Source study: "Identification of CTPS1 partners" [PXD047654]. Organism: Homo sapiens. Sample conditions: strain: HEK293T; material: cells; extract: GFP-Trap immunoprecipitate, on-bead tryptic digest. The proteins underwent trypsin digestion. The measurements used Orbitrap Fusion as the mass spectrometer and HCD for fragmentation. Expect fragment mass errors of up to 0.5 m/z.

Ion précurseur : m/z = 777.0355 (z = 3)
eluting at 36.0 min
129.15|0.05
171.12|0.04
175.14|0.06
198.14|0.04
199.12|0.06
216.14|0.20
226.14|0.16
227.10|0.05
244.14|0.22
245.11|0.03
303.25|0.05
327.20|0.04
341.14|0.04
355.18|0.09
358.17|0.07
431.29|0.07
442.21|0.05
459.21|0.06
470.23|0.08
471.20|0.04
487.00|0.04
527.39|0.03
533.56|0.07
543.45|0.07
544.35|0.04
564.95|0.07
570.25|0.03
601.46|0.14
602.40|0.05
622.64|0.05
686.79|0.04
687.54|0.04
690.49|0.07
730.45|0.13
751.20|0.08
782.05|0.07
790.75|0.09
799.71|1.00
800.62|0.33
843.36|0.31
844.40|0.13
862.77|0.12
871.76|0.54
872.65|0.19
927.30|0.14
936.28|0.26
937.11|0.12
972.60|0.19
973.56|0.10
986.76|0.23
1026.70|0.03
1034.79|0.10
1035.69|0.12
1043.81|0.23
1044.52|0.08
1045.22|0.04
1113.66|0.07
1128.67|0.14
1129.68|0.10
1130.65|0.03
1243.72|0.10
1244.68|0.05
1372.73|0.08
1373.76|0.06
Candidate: NENTEGSPQEDGVELEGLKQR, firm
PTMs: none
Elemental formula: C94H153N29O40
Theoretical neutral mass: 2328.0830 Da
Explained intensity: 67%
Backbone bonds with an ion: 15 of 20
Source protein: DNA topoisomerase 2-alpha (TOP2A, P11388)
Residues: 1241-1261
Measured neutral mass: 2328.085 Da
Order not fixed by the main ion series: N1-E2, G6-S7, G12-V13, E14-L15, G17-L18
Assigned peaks: y(1) 175.14 | a(2) or y(3)++ 216.14 | b(2)-H2O 226.14 | b(2) 244.14 | y(2) 303.25 | b(3)-NH3 341.14 | b(3) 358.17 | y(3) 431.29 | b(4)-NH3 442.21 | b(4) 459.21 | y(8)++ 487.00 | y(10)++ 564.95 | b(5)-H2O 570.25 | y(5) 601.46 | y(5) 13C 602.40 | y(11)++ 622.64 | y(6) 730.45 | y(13)++ 751.20 | y(14)++ 799.71 | y(15)++ or y(7) 843.36 | y(16)++ 871.76 | y(17)++ 936.28 | y(8) 972.60 | y(8) 13C 973.56 | y(18)++ 986.76 | y(19)-H2O++ 1034.79 | y(19)++ 1043.81 | y(10) 1128.67 | y(10) 13C 1129.68 | y(11) 1243.72 | y(11) 13C 1244.68 | y(12) 1372.73 | y(12) 13C 1373.76